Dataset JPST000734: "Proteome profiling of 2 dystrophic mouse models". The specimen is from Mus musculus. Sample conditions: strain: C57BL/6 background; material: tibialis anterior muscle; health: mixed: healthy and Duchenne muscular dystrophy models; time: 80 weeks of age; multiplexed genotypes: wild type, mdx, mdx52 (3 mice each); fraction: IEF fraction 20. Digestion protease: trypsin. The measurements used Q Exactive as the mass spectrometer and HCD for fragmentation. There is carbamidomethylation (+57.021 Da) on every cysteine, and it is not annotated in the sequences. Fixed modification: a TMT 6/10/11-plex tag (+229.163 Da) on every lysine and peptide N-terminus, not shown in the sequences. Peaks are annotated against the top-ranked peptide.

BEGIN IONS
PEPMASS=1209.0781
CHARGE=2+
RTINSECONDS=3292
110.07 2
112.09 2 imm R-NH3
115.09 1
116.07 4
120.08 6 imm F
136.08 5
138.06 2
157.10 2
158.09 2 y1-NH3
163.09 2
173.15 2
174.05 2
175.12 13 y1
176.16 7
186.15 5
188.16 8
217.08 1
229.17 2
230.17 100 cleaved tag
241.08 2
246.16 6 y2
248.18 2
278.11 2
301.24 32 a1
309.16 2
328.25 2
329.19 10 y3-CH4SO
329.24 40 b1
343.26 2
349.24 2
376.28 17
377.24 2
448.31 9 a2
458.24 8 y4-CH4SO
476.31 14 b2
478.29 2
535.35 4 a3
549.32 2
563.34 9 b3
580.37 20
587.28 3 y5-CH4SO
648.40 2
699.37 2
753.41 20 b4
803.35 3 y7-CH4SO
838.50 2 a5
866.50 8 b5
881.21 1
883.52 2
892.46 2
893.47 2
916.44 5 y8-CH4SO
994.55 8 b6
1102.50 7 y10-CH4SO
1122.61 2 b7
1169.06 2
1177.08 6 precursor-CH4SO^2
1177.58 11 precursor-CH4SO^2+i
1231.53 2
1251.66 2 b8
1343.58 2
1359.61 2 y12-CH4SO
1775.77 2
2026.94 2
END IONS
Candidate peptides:
- VFSW[Trp->Kynurenin]LQQEGELSEEEM[Oxidation]AR (confidence 90%)
Elemental formula: C101[13C]4H162N25[15N]O37S
Precursor mass error: -0.1 ppm
Explained intensity: 73%
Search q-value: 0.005
From protein: Trifunctional purine biosynthetic protein adenosine-3 (Gart, Q64737)
Protein positions: 712-729
Organism: Mus musculus
Precursor neutral mass: 2416.142 Da
Order taken from the database: G9-M16